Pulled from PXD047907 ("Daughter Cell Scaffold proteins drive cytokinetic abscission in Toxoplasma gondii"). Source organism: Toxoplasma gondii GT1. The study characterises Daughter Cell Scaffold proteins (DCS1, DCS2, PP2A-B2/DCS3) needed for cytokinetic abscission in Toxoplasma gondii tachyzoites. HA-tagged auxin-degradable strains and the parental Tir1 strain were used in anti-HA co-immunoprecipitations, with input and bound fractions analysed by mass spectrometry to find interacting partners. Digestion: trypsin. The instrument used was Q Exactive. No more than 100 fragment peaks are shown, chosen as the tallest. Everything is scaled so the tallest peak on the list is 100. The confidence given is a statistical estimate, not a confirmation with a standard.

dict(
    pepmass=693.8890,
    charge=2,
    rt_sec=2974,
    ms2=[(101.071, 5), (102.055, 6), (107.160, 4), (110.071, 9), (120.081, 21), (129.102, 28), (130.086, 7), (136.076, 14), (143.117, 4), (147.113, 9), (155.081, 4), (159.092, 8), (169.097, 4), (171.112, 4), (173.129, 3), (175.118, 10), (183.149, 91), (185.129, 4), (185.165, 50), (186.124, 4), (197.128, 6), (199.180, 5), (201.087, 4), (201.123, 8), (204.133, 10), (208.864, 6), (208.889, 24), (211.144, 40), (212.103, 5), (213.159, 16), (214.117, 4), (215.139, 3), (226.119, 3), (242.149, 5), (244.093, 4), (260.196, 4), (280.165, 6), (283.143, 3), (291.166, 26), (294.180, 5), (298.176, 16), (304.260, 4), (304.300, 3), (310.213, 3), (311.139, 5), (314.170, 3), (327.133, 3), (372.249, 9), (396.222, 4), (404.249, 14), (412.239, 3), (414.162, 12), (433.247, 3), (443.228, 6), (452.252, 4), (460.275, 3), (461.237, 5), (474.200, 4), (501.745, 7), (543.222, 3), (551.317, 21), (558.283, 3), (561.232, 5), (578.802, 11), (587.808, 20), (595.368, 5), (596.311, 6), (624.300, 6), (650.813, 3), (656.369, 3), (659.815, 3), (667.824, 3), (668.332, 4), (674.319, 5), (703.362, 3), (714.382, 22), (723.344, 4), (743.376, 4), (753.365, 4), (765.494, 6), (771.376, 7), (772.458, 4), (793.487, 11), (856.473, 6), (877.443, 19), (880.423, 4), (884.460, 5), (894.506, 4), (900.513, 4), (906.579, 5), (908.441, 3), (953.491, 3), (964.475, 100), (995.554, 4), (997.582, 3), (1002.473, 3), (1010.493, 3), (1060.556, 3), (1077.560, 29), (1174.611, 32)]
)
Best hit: VLPLSYYFLSGK [very high, 99%]
PTMs: none | Calculated mass: 1385.7595 Da | Backbone bonds with an ion: 10 of 11 | Protein: Ubiquitin-specific protease USP4 (TGGT1_263420, S7UXP7) | Position in protein: 376-387
Fragment matches:
  120.081 F immonium
  129.102 y(1)-H2O
  130.086 y(1)-NH3
  136.076 Y immonium
  147.113 y(1)
  173.129 internal-LS-CO
  183.149 internal-LP-CO
  185.165 a(2)
  186.124 y(2)-H2O
  201.123 internal-LS
  204.133 y(2)
  211.144 internal-LP
  213.159 b(2)
  280.165 internal-PLS-H2O
  283.143 internal-YF-CO
  291.166 y(3)
  298.176 internal-PLS
  310.213 b(3)
  311.139 internal-YF
  327.133 internal-YY
  404.249 y(4)
  414.162 internal-SYY
  461.237 internal-PLSY
  474.200 internal-YYF
  551.317 y(5)
  561.232 internal-SYYF
  578.802 y(10)-H2O(2+)
  587.808 y(10)(2+)
  624.300 internal-PLSYY
  714.382 y(6)
  877.443 y(7)
  964.475 y(8)
  1077.560 y(9)
  1174.611 y(10)